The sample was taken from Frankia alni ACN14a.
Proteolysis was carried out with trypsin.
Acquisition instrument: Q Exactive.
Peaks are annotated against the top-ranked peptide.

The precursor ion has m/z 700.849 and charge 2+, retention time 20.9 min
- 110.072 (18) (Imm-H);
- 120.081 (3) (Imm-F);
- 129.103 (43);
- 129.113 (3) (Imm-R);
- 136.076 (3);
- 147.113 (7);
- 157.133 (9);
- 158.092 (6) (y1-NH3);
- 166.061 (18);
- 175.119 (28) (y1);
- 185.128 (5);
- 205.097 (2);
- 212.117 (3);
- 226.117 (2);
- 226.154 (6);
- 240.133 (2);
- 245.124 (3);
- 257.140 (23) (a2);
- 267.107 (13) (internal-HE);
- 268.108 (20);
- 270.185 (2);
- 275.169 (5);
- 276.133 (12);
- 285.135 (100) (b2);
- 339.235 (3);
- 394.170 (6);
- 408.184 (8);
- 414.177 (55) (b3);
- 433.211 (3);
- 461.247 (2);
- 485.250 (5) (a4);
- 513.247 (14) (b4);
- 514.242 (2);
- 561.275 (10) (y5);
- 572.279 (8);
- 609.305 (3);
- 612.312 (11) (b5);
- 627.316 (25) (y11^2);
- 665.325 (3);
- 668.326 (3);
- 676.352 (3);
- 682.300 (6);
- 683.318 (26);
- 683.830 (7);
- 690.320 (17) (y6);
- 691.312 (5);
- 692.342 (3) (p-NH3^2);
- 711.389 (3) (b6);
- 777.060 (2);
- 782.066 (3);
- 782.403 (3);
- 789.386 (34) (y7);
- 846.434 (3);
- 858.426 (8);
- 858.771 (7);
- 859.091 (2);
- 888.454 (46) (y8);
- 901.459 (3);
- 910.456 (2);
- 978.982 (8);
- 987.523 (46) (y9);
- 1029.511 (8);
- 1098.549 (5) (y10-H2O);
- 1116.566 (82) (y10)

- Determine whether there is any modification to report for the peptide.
  The answer is no.

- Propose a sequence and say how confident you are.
  FHEVVVEQSGNR - very high